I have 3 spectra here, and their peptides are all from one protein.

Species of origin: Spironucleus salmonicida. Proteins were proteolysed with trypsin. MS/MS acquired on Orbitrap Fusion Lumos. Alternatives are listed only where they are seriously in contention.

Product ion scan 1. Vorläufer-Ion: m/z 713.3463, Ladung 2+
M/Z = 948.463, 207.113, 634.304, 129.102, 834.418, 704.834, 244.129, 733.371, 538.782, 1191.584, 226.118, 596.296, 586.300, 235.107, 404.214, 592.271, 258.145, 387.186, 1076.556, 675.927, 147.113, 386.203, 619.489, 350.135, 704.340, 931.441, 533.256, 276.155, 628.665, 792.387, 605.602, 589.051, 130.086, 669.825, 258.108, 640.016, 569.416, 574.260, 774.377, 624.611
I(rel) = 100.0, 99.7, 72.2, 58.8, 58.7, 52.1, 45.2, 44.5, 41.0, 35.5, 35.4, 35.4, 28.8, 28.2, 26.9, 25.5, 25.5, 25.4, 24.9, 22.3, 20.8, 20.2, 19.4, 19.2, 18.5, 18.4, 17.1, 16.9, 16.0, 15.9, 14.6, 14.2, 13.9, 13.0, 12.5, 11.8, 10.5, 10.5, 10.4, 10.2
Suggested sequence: SFDKNTVTEQEK
Confidence: 99%
Peak assignments: [(129.102, "y1-H2O"), (130.086, "y1-NH3"), (147.113, "y1"), (207.113, "a2"), (235.107, "b2"), (244.129, "int. DK"), (258.108, "int. EQ"), (258.145, "y2-H2O"), (276.155, "y2"), (350.135, "b3"), (386.203, "y3-H2O"), (387.186, "y3-NH3"), (404.214, "y3"), (533.256, "y4"), (538.782, "y9 2+"), (574.260, "b5-H2O"), (592.271, "b5"), (596.296, "y10 2+"), (634.304, "y5"), (669.825, "y11 2+"), (704.340, "precursor-H2O 2+"), (704.834, "precursor-NH3 2+"), (733.371, "y6"), (774.377, "b7-H2O"), (792.387, "b7"), (834.418, "y7"), (931.441, "y8-NH3"), (948.463, "y8"), (1076.556, "y9"), (1191.584, "y10")]

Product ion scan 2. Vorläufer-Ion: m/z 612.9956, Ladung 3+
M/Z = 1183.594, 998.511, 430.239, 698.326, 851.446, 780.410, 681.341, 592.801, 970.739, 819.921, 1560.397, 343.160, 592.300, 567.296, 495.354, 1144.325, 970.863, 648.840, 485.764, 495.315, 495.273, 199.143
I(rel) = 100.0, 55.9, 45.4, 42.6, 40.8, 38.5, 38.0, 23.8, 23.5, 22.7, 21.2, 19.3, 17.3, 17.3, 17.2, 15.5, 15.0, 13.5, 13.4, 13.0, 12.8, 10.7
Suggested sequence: VVLNDIGQFAVNHPTGR
Confidence: 99%
Peak assignments: [(199.143, "b2"), (343.160, "int. LND"), (430.239, "y4"), (567.296, "y5"), (592.300, "y11 2+"), (592.801, "y11 2+ 13C"), (648.840, "y12 2+"), (681.341, "y6"), (780.410, "y7"), (819.921, "y15 2+"), (851.446, "y8"), (998.511, "y9"), (1183.594, "y11")]

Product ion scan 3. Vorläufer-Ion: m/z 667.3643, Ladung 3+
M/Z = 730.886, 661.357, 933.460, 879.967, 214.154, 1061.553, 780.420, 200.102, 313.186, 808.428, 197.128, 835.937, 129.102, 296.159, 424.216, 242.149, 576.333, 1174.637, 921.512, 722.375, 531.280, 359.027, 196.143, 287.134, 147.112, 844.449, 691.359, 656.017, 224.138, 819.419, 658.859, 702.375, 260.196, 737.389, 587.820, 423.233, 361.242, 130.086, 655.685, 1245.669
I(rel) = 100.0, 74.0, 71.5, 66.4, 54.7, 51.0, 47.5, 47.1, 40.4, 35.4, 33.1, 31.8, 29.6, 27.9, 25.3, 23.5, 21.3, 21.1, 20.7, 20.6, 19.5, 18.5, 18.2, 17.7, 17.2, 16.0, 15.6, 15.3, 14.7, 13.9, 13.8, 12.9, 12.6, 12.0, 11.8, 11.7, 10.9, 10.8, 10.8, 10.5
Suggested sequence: QLAQVGSAAIKNQDNTTIK
Confidence: 99%
Peak assignments: [(129.102, "y1-H2O"), (130.086, "y1-NH3"), (147.112, "y1"), (200.102, "int. AQ"), (214.154, "a2"), (224.138, "b2-H2O"), (242.149, "b2"), (260.196, "y2"), (287.134, "int. GSAA"), (296.159, "b3-NH3"), (313.186, "b3"), (361.242, "y3"), (423.233, "b4-H2O"), (424.216, "b4-NH3"), (531.280, "y9 2+"), (576.333, "y5"), (587.820, "y10 2+"), (658.859, "y12 2+"), (661.357, "precursor-H2O 3+"), (691.359, "y6"), (702.375, "y13 2+"), (722.375, "y14-NH3 2+"), (730.886, "y14 2+"), (737.389, "b8-H2O"), (780.420, "y15 2+"), (808.428, "b9-H2O"), (819.419, "y7"), (835.937, "y16-NH3 2+"), (844.449, "y16 2+"), (879.967, "y17 2+"), (921.512, "b10-H2O"), (933.460, "y8"), (1061.553, "y9"), (1174.637, "y10"), (1245.669, "y11")]

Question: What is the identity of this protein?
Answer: Vacuolar ATP synthase subunit H (SS50377_14227, V6LXY0).

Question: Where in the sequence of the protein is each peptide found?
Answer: SFDKNTVTEQEK (9-20), QLAQVGSAAIKNQDNTTIK (325-343), VVLNDIGQFAVNHPTGR (344-360).

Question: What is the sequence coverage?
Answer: 12% of the protein: 48 of 403 residues.